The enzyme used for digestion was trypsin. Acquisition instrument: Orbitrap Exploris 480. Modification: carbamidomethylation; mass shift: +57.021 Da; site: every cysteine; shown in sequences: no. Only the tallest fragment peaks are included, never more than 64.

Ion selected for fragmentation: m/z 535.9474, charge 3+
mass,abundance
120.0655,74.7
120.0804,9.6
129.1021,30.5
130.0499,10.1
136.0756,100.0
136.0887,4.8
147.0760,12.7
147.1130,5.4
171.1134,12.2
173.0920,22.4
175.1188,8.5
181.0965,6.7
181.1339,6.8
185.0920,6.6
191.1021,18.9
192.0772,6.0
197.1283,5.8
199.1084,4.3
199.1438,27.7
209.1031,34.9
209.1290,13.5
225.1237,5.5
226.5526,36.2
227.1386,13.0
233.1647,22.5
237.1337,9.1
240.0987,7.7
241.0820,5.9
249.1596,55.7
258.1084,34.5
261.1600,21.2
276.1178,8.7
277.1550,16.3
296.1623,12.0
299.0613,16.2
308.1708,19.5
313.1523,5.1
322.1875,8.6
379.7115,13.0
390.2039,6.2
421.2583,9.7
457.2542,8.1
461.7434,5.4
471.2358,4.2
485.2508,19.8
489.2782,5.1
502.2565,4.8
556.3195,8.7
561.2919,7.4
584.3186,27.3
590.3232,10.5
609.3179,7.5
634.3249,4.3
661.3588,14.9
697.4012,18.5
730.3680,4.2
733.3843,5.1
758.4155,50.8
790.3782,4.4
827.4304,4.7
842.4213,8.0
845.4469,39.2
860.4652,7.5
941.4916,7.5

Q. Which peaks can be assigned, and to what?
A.
120.07 → y(1)
191.10 → y(2)
561.29 → y(10)++
277.16 → b(2)
485.25 → b(4)
584.32 → b(5)
697.40 → b(6)
860.47 → b(7)
609.32 → b(10)++
173.09 → y(2)-H2O
249.16 → a(2)
457.25 → a(4)
556.32 → a(5)
308.17 → int AHV
313.15 → int NPT
322.19 → int IAH
421.26 → int IAHV
136.08 → imm Y

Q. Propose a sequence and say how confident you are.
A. YIAHVIYKDNPTAT (confidence 0.99)